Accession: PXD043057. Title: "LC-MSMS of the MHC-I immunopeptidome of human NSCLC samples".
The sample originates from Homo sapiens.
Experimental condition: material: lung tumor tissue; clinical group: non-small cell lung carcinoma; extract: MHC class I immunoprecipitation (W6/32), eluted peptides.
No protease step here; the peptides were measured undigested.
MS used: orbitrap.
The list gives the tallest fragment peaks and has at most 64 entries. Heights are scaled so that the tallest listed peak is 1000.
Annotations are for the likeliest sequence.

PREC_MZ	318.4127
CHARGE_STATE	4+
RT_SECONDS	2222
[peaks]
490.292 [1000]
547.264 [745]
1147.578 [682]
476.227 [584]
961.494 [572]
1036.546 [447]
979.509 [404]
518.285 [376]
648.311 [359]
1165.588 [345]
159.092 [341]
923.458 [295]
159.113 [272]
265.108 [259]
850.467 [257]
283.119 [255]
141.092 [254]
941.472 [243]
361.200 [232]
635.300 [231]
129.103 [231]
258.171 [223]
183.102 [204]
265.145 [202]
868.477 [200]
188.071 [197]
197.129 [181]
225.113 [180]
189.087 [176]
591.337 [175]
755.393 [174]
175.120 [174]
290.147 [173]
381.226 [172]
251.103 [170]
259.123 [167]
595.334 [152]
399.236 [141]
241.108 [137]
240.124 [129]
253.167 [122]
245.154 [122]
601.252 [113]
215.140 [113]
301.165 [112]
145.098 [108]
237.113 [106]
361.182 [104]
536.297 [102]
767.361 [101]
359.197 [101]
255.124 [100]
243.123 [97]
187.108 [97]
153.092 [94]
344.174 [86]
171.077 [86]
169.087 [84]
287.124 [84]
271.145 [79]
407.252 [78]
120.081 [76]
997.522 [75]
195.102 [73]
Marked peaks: y2 +RW (361.200), y3 +D (476.227), y4 +A (547.264), y5 +T (648.311), y7 +RH (941.472), y2-NH3 (344.174), y6-H2O (767.361), y7-H2O (923.458), y8-H2O (1036.546), y9-H2O (1165.588), a2 (189.087), int(EIR-H2O) (381.226), int(EIR) (399.236), int(IRH) (407.252), int(EIRH) (536.297), imm W (159.092)
Top candidate: SEIRHTADRW
Conf.: confident, 99%
Modified residues: none; Elemental formula: C54H83N19O17; Precursor error: +0.2 ppm; Explained intensity: 32%; Protein match: Heat shock protein beta-1 (HSPB1, P04792); Residues: 86-95; Measured neutral mass: 1269.622 Da; Residues the ladder does not order: S1-I3, R4-H5, R9-W10